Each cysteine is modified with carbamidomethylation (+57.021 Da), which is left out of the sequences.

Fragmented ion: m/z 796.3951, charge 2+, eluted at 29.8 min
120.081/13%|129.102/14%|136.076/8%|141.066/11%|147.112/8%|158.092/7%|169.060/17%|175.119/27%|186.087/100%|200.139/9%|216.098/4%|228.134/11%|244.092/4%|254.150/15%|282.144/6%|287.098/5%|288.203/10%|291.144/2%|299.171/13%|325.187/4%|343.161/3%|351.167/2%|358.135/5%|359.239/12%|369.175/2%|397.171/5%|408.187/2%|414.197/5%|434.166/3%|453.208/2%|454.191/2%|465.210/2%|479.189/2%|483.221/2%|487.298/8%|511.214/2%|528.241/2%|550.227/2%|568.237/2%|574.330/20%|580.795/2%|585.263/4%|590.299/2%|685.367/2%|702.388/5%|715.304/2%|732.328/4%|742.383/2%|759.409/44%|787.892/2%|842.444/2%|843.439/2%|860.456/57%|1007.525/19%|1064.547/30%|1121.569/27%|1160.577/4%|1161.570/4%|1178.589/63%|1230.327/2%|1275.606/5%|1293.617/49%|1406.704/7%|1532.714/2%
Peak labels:
m/z 175.119: y1 +R
m/z 288.203: y2 +L
m/z 359.239: y3 +A
m/z 487.298: y4 +Q
m/z 574.330: y5 +S
m/z 702.388: y6 +Q
m/z 759.409: y7 +G
m/z 860.456: y8 +T
m/z 1007.525: y9 +F
m/z 1064.547: y10 +G
m/z 1121.569: y11 +G
m/z 1178.589: y12 +G
m/z 1293.617: y13 +D
m/z 1406.704: y14 +L
m/z 186.087: b2 +AN
m/z 299.171: b3 +L
m/z 414.197: b4 +D
m/z 528.241: b6 +GG
m/z 585.263: b7 +G
m/z 732.328: b8 +F
m/z 685.367: y6-NH3
m/z 742.383: y7-NH3
m/z 842.444: y8-H2O
m/z 1160.577: y12-H2O
m/z 1161.570: y12-NH3
m/z 580.795: y12-H2O++
m/z 1275.606: y13-H2O
m/z 169.060: b2-NH3
m/z 282.144: b3-NH3
m/z 397.171: b4-NH3
m/z 453.208: b5-H2O
m/z 454.191: b5-NH3
m/z 511.214: b6-NH3
m/z 568.237: b7-NH3
m/z 715.304: b8-NH3
m/z 158.092: a2
m/z 200.139: NL-CO internal
m/z 216.098: QS internal
m/z 228.134: NL internal
m/z 287.098: DGGG internal
m/z 343.161: NLD internal
m/z 120.081: F immonium
m/z 843.439: y8-H2O iso1
Putative peptide: ANLDGGGFTGQSQALR (confidence 99%)
Calculated mass: 1590.7750 Da | Matched intensity: 87% | Cleavages seen: 14 of 15

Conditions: Proteins were cut into peptides with trypsin. Acquisition instrument: Q Exactive HF.